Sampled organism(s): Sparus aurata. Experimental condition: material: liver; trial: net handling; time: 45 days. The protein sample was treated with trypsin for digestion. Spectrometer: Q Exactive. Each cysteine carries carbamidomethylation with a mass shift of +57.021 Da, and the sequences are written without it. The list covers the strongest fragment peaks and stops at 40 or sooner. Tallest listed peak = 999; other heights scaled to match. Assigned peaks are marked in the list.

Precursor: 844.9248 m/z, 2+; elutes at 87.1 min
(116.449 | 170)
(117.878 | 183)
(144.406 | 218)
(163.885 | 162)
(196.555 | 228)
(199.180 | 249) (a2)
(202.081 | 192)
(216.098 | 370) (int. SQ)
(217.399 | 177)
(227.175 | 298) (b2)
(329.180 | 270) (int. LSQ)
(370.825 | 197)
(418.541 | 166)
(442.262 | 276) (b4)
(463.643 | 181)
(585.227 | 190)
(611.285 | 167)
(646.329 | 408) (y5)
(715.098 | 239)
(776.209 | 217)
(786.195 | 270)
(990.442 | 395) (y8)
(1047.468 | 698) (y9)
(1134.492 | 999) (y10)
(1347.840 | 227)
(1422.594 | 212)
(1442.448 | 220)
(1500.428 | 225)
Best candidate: LLSQLSGPSCPTSWR
Reliability: 0.90
Alternative assignments: none found
Modified residues: only the fixed ones; Molecular formula: C73H117N21O23S; Precursor mass error: -0.1 ppm; Matched intensity: 51%; Protein match: Transferrin receptor 2 (TFR2, A0A671TXJ3); Residues: 318-332; Species: Sparus aurata